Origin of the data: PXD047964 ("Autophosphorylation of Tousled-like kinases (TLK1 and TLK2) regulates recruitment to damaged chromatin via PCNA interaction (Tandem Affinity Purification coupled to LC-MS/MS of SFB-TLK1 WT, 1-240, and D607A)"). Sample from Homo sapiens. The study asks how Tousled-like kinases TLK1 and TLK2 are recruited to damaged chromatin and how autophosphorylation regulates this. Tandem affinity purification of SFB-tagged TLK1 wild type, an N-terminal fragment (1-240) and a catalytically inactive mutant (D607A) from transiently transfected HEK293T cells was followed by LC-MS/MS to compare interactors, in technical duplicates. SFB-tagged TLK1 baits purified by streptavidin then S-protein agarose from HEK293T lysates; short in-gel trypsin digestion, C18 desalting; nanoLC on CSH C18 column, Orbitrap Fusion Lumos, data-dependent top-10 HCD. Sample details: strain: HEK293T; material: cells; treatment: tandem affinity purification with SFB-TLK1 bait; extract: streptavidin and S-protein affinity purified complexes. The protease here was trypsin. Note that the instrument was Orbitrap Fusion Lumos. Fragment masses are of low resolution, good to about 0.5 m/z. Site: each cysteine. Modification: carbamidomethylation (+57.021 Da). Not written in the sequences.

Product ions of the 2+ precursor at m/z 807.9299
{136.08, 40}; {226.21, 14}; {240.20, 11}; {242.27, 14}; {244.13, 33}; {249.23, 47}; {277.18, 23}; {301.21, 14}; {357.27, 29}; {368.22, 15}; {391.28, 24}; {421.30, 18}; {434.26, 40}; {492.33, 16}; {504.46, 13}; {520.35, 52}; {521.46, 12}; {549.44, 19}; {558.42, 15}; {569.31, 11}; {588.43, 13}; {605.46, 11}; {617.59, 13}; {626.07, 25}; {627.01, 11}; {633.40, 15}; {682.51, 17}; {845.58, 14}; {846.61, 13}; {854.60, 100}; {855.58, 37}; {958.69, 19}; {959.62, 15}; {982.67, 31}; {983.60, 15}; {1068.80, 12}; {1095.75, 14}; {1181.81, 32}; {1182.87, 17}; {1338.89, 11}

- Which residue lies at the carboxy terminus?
  D, that is, aspartate.

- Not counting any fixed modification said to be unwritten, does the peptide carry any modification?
  None to report.

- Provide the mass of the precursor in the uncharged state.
  Subtract 1.00728 from the m/z and multiply the result by 2: 1613.845 Da.

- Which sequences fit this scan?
  YLNEIKPPIIHYD, 99%

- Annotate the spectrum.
  249.23: a(2), 277.18: b(2), 391.28: b(3), 434.26: y(3), 492.33: a(4), 520.35: b(4), 521.46: b(4) isotope, 605.46: a(5), 633.40: b(5), 854.60: y(7), 855.58: y(7) isotope, 982.67: y(8), 983.60: y(8) isotope, 1068.80: b(9), 1095.75: y(9), 1181.81: b(10), 1182.87: b(10) isotope, 1338.89: y(11)

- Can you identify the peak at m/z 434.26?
  Identity of m/z 434.26: y(3) - the last 3 residues (HYD), charge 1+.

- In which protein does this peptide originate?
  Serine/threonine-protein kinase tousled-like 1 (TLK1, Q9UKI8), residues 574 to 586 (not unique: other genes encoding it, 1).

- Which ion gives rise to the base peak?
  Assignment for m/z 854.60: y(7), i.e. the last 7 residues (PPIIHYD), charge 1+.